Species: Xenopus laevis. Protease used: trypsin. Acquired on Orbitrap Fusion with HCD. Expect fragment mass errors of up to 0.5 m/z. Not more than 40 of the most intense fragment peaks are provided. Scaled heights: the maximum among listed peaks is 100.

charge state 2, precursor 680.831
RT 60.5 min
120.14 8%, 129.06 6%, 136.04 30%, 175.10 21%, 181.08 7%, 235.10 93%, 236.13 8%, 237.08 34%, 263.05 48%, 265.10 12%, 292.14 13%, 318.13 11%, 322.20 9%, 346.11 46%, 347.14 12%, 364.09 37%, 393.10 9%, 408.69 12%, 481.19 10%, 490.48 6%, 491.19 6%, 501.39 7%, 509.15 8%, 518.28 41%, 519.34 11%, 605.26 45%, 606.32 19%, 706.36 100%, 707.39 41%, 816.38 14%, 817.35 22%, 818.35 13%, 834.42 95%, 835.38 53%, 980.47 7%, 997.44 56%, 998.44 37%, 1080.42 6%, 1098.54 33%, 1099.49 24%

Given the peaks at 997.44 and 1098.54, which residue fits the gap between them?
They sit 101.10 apart, and that matches threonine (T) (residue mass 101.05).

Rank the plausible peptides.
DFTYQTSPVFR
Match confidence: very strong

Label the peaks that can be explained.
ion	m/z
Imm-F	120.14
Imm-Y	136.04
y1	175.10
a2	235.10
b2	263.05
y2	322.20
b3-18	346.11
b3	364.09
y7-18^2+	408.69
y8-18^2+	490.48
y4-17	501.39
b4-18	509.15
y4	518.28
y4 isotope	519.34
y5	605.26
y5 isotope	606.32
y6	706.36
y6 isotope	707.39
y7-18	816.38
y7-17	817.35
y7-17 isotope	818.35
y7	834.42
y7 isotope	835.38
y8-17	980.47
y8	997.44
y8 isotope	998.44
y9-18	1080.42
y9	1098.54
y9 isotope	1099.49

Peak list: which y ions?
y1, y2, y4, y5, y6, y7, y8 and y9.